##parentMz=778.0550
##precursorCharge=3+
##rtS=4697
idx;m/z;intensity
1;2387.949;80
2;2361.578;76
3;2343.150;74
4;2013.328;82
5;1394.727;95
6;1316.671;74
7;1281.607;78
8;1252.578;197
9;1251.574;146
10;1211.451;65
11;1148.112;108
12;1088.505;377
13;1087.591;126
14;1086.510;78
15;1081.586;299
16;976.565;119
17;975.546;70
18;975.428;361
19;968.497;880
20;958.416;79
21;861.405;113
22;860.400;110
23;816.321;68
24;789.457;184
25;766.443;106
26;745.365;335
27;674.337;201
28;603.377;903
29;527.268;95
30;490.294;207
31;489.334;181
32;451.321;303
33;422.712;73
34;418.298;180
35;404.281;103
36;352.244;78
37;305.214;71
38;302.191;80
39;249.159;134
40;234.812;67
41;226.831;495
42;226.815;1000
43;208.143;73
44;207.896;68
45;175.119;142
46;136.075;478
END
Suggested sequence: (+304.21)-IANYSDIYIN(+0.98)DAFGASHR
Estimated probability: 99%
PTMs: a TMTpro tag on the N-terminus and deamidation on N10
Calculated mass: 2331.1456 Da
Share of listed intensity explained: 52%
Backbone bonds with an ion: 12 of 17
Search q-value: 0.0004
Source protein: Phosphoglycerate kinase (pgk, P62410)
Location: 139-156
Taxon: Bdellovibrio bacteriovorus
Observed mass: 2331.143 Da
Order not fixed by the main ion series: S5-D6, D11-A12, G14-H17
Fragment annotation: 175.119 is y1, 527.268 is y5, 674.337 is y6, 860.400 is y8, 975.428 is y9, 1088.505 is y10, 1251.574 is y11, 418.298 is b1, 489.334 is b2, 603.377 is b3, 766.443 is b4, 968.497 is b6, 1081.586 is b7, 136.075 is imm. Y, 305.214 is cleaved tag, 861.405 is y8 isotope, 1252.578 is y11 isotope

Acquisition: Peptides were generated by digestion with trypsin. The mass spectrometer used for acquisition was Orbitrap Fusion Lumos.